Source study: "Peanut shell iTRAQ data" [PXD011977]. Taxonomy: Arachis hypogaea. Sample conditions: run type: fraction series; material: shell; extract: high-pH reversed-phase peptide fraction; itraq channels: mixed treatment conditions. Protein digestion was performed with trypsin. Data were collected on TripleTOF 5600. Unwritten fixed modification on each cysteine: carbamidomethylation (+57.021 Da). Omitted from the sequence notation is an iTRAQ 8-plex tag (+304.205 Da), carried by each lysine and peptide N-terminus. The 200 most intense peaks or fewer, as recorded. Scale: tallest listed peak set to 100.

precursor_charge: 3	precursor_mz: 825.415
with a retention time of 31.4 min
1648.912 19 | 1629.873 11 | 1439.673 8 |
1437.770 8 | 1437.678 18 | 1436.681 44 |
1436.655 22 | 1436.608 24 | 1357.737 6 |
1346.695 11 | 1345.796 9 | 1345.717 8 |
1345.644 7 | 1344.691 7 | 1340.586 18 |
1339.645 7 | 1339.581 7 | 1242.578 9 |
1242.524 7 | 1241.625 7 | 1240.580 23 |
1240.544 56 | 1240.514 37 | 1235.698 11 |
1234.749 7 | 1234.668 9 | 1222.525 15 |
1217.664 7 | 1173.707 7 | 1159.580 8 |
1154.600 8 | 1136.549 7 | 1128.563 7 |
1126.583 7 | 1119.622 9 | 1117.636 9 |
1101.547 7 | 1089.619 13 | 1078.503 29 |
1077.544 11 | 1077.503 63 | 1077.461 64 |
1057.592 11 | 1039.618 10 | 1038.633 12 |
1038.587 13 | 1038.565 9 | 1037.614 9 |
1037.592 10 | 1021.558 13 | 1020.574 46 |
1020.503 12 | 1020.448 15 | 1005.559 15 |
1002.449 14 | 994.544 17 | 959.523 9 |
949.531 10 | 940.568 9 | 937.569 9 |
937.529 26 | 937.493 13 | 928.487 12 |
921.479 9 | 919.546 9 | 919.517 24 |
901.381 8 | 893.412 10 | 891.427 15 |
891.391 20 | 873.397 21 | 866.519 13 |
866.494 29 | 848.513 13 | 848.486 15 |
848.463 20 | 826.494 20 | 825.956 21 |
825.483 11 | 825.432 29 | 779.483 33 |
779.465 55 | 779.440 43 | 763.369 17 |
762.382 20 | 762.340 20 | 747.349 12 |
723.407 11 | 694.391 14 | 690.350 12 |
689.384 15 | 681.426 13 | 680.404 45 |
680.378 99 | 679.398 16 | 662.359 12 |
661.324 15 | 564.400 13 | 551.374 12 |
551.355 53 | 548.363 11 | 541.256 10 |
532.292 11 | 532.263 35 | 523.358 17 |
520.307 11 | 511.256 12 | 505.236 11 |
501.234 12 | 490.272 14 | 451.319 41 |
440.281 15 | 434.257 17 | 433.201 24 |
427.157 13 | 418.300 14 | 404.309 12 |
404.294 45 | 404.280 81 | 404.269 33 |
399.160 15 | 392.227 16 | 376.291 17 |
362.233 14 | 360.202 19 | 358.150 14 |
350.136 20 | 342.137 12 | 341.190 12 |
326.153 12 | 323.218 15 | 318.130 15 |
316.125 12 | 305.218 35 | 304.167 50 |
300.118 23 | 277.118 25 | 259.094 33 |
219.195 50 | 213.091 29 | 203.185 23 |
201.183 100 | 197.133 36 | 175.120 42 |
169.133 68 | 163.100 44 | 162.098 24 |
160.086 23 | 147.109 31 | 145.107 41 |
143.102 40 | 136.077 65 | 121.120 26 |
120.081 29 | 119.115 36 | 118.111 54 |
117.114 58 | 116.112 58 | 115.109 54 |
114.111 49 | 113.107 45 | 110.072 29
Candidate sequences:
- VFEVSATPVYGEETEVEER, 99%
Molecular formula: C102[13C]7H168N25[15N]O39
Intensity explained: 36%
Bond coverage: 17 of 18
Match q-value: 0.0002
Precursor neutral mass: 2473.223 Da
Peak labels: reporter 113.107 | reporter 114.111 | reporter 115.109 | reporter 116.112 | reporter 117.114 | reporter 118.111 | reporter 119.115 | reporter 121.120 | imm. Y 136.077 | y1 175.120 | y2 304.167 | internal-YGE 350.136 | a1 376.291 | b1 404.280 | y3 433.201 | a2 523.358 | y4 532.263 | b2 551.355 | y5 661.324 | b3 680.404 | b4 779.465 | b5-H2O 848.486 | b5 866.494 | y7-H2O 873.397 | y7 891.391 | b6-H2O 919.517 | b6 937.529 | y8-H2O 1002.449 | y8 1020.448 | b7-H2O 1020.574 | b7 1038.587 | y9 1077.461 | b8-H2O 1117.636 | y10-H2O 1222.525 | y10 1240.544 | y11 1339.581 | y12 1436.655